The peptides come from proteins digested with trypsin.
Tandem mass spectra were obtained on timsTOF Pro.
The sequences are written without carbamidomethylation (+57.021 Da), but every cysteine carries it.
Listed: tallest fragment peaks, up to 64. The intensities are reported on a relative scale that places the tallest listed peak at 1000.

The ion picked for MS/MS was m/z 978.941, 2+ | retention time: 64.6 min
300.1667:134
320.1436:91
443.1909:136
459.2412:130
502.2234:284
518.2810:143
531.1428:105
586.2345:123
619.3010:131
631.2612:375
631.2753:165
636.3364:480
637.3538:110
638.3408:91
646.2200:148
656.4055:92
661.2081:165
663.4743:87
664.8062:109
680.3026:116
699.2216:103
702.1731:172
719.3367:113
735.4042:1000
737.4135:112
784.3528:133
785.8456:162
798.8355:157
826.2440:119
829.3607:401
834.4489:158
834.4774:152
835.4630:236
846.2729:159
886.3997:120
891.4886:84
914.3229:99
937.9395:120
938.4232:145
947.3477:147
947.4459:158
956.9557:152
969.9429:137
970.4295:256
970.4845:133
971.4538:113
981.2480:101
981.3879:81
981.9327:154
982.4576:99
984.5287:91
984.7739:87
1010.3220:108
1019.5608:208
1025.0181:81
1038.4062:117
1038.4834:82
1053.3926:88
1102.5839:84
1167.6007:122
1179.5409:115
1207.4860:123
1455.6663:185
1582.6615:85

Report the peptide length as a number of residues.
16 amino acid residues.

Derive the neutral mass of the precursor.
1955.867 Da, i.e. (m/z − 1.00728) × 2.

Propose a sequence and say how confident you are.
WLSDECM(ox)NAVVNFLSR (0.99)

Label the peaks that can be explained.
636.3364 (y5) | 735.4042 (y6) | 834.4774 (y7) | 1019.5608 (y9) | 1455.6663 (y12) | 785.8456 (y13++) | 829.3607 (y14++) | 300.1667 (b2) | 502.2234 (b4) | 631.2753 (b5) | 1582.6615 (b13) | 1102.5839 (y10-CH4SO) | 719.3367 (y12-H2O++) | 969.9429 (precursor-H2O++) | 970.4295 (precursor-NH3++)

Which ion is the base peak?
The signal at m/z 735.4042 is annotated y6: the last 6 residues (VNFLSR), charge 1+.

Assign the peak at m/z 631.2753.
m/z 631.2753 = b5; the first 5 residues (WLSDE), charge 1+.